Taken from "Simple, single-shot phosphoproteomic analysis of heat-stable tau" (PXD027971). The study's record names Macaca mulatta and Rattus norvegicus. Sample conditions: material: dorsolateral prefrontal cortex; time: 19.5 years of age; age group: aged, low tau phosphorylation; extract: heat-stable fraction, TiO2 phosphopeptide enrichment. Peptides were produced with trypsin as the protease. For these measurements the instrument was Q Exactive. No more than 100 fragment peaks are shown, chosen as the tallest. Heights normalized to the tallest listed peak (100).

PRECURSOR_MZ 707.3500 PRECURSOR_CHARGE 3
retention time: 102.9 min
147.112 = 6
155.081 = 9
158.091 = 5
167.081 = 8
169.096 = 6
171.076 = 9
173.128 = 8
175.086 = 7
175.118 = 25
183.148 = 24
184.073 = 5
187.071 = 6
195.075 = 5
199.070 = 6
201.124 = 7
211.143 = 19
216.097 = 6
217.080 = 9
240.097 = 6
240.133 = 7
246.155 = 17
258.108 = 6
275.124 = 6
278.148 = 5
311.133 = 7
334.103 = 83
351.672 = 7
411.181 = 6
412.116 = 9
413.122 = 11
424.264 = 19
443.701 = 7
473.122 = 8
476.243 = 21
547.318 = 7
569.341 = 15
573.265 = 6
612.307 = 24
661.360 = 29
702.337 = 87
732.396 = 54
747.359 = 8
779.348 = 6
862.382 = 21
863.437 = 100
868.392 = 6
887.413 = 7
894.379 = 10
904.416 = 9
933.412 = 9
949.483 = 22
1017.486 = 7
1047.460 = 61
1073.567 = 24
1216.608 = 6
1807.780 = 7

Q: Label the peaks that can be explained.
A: y1 +R (175.118) | y5 (547.318) | y6 +N (661.360) | y7 +A (732.396) | y8 +M (863.437) | y10 +PL (1073.567) | b6 (747.359) | b7 +D (862.382) | b8 +A (933.412) | b9 +N (1047.460) | y1-NH3 (158.091) | b4-H3PO4 (424.264) | b9-H3PO4 (949.483) | int(PL-CO) (183.148) | int(DA) (187.071) | int(PL) (211.143)

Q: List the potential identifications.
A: VRVS(+79.97)PQDANPLMANGTLTR
Certainty: 0.99
Lower-ranked matches: none